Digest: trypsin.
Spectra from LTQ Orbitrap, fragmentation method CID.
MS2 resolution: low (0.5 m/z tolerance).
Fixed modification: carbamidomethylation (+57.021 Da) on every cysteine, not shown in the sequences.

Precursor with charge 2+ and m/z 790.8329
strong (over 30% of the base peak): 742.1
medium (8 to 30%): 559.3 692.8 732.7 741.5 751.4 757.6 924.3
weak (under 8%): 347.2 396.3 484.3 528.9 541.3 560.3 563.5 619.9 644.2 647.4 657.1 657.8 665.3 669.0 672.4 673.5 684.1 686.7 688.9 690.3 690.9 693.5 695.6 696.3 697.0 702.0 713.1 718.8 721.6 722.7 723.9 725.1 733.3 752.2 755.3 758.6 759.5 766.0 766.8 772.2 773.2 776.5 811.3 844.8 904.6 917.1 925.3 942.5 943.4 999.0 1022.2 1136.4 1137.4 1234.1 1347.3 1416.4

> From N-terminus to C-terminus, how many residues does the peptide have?
Its length is 12 residues.

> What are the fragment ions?
y5 (559.3); y6 +L (672.4); y5-H2O (541.3); y7-H3PO4 (741.5); b4-H3PO4 (484.3); b5-H3PO4 (644.2); b6-H3PO4 (811.3); b7-H3PO4 (924.3); b9-H3PO4 (1136.4); precursor-H3PO4²⁺ (742.1); y5 iso1 (560.3); y6 iso1 (673.5); b7-H3PO4 iso1 (925.3); b9-H3PO4 iso1 (1137.4)

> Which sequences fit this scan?
MLRT[+79.9663]CS[+79.9663]LPDLSK
P(correct): 99%

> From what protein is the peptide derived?
Serine/threonine-protein kinase Nek1 (Nek1, P51954), residues 992 to 1003.

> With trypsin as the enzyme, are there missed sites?
Missed cleavages: 1; C-terminal to R3.